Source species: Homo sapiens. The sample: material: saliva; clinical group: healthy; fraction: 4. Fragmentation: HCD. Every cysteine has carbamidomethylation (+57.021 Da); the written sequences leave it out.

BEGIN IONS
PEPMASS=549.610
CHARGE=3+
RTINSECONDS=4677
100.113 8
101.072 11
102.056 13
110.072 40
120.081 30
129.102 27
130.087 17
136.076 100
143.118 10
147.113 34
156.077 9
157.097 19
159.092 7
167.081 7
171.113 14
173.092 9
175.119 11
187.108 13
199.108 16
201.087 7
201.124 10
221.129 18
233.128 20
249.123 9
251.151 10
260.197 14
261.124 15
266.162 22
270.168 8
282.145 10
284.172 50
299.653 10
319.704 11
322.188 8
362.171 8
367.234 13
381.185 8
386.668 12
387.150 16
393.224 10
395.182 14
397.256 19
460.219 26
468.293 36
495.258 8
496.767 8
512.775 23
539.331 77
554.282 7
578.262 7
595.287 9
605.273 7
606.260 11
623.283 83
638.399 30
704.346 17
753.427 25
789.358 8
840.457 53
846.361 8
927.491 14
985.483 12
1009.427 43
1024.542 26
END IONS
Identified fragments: y1+ (147.11), y2+ (284.17), y3+ (397.26), y4+ (468.29), y5+ (539.33), y5++ (270.17), y6+ (638.40), y6++ (319.70), y7+ (753.43), y8+ (840.46), y9+ (927.49), y10+ (1024.54), y10++ (512.78), y14+++ (495.26), b2+ (261.12), b3+ (362.17), b5+ (623.28), b9+ (1009.43), y1-H2O+ (129.10), y1-NH3+ (130.09), y2-H2O+ (266.16), b5-H2O+ (605.27), b5-NH3+ (606.26), b7-H2O+ (789.36), a2+ (233.13), a5+ (595.29), int(VA-CO) (143.12), int(VA) (171.11), int(PT) (199.11), int(TF-CO) (221.13), int(TF) (249.12), int(LH) (251.15), int(ALH) (322.19), int(PSSD) (387.15), int(AALH) (393.22), int(PTFN) (460.22), imm H (110.07), imm F (120.08), imm Y (136.08)
Best candidate: YPTFNPSSDVAALHK (firm)
Modifications: none; Formula: C75H111N19O23; Share of listed intensity explained: 79%; Cleavages seen: 13 of 14